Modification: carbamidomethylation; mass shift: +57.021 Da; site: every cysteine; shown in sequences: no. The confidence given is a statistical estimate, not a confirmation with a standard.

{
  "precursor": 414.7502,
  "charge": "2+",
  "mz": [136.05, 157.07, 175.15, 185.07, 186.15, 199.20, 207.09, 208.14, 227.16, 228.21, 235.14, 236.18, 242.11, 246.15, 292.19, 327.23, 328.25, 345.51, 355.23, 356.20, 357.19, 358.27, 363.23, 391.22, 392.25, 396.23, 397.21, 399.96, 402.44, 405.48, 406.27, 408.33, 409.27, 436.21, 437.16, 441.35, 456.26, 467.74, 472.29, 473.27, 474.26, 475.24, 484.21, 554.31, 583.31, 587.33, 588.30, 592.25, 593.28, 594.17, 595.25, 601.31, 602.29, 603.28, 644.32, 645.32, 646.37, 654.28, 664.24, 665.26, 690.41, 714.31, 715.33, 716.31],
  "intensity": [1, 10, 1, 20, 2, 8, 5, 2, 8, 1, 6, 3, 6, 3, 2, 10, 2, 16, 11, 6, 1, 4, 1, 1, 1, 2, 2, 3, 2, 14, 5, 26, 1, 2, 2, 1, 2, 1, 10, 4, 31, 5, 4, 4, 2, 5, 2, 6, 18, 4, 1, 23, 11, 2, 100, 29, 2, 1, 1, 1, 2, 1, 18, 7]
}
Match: IAGLEVAR 99%
Molecular formula: C36H65N11O11 | Calculated monoisotopic mass: 827.4865 Da | Precursor mass error: -0.8 ppm | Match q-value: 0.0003 | Residues the ladder does not order: A7-R8
Fragment assignments: 157.07 [a2 or y1-H2O] | 185.07 [b2] | 242.11 [b3] | 246.15 [y2] | 327.23 [y3-H2O or a4] | 355.23 [b4] | 358.27 [y7++] | 405.48 [precursor-H2O++] | 474.26 [y4] | 475.24 [y4 isotope] | 484.21 [b5] | 587.33 [y5] | 588.30 [y5 isotope] | 644.32 [y6] | 645.32 [y6 isotope] | 715.33 [y7] | 716.31 [y7 isotope]

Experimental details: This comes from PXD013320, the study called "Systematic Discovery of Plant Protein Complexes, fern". Species of origin: Ceratopteris richardii. Experimental condition: run type: fraction series; material: frond extract; extract: native extract, size exclusion chromatography. The digest was prepared with trypsin. Note that the instrument was Orbitrap Fusion. MS2 resolution: low (0.5 m/z tolerance).